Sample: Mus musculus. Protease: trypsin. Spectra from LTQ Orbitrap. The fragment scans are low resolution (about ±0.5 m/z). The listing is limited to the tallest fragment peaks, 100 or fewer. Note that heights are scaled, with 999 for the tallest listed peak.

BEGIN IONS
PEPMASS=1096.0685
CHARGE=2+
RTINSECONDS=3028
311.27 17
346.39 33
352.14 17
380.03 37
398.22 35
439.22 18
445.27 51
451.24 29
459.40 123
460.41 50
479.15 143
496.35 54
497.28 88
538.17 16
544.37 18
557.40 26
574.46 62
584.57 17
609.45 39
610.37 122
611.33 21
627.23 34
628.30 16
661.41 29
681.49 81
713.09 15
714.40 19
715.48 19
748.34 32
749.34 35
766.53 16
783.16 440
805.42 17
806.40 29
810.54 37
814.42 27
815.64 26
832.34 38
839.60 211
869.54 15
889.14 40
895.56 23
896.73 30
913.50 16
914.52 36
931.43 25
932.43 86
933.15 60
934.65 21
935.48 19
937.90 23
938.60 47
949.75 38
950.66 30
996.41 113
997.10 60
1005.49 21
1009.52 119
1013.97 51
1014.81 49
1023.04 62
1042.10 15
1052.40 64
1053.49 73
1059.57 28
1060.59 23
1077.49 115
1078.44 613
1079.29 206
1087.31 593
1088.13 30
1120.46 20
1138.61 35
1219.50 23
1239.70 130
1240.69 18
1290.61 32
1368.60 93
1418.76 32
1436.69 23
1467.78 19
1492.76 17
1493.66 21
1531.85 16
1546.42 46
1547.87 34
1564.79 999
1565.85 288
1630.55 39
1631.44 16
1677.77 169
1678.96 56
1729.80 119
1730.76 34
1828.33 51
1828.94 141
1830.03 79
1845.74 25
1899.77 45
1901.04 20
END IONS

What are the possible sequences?
QAGASVLPVETEAQEHVVAQK 0.99

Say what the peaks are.
b5-NH3 398.22
y4 445.27
b6-H2O 496.35
b6-NH3 497.28
y5 544.37
b7-H2O 609.45
b7-NH3 610.37
b7-NH3 isotope 611.33
b7 627.23
b7 isotope 628.30
y6 681.49
y14++ 783.16
b9-H2O 805.42
b9-NH3 806.40
y7 810.54
y15++ 839.60
y16++ 889.14
y17++ 932.43
y8 938.60
y19++ 996.41
y9 1009.52
b11 1053.49
p-H2O++ 1087.31
y10 1138.61
y11 1239.70
y11 isotope 1240.69
y12 1368.60
b15-NH3 1493.66
y14 1564.79
y14 isotope 1565.85
y15 1677.77
y15 isotope 1678.96
b17-NH3 1729.80
b17-NH3 isotope 1730.76
b18-NH3 1828.94
b18-NH3 isotope 1830.03

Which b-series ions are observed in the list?
b7 and b11.

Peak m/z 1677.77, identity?
Assignment for m/z 1677.77: y15, i.e. the last 15 residues (LPVETEAQEHVVAQK), charge 1+.